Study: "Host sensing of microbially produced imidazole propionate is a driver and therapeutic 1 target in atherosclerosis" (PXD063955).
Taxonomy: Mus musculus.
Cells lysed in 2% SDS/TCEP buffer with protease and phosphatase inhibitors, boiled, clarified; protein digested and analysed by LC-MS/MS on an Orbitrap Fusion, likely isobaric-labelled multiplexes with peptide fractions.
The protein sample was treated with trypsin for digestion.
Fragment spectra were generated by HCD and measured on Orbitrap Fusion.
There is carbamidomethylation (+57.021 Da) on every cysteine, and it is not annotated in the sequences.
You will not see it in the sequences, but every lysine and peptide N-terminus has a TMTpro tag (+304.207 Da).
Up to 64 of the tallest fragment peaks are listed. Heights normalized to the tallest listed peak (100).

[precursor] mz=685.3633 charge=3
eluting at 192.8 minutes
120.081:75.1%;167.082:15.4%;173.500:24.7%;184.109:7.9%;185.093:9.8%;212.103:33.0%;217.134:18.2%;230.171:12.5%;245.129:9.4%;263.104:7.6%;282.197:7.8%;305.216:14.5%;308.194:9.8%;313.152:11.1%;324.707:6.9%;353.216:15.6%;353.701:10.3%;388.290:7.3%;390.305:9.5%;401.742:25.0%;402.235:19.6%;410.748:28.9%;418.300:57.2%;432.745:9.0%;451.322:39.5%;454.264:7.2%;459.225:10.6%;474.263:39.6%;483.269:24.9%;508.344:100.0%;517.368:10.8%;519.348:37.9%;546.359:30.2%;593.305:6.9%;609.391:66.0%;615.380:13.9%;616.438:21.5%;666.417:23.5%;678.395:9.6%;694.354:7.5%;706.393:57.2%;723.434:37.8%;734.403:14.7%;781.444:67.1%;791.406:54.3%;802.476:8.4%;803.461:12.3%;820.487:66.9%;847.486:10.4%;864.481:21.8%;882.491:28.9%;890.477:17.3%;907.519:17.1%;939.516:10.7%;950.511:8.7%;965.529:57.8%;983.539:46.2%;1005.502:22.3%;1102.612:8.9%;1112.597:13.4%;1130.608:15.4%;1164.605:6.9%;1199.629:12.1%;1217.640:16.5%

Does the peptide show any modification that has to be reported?
No reportable modification.

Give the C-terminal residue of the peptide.
Arginine [R].

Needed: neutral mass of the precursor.
Mass (neutral) 2053.068 Da, computed as (m/z − 1.00728) × 3.

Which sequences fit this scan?
LQCPFVDVPTGTYPR (0.99)

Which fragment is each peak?
- F immonium, 120.081
- intact tag, 305.216
- a1, 390.305
- b1, 418.300
- internal-PFVD, 459.225
- b2, 546.359
- y5, 593.305
- a3, 678.395
- y6, 694.354
- b3, 706.393
- y7, 791.406
- y8, 890.477
- b5, 950.511
- y9, 1005.502
- b7, 1164.605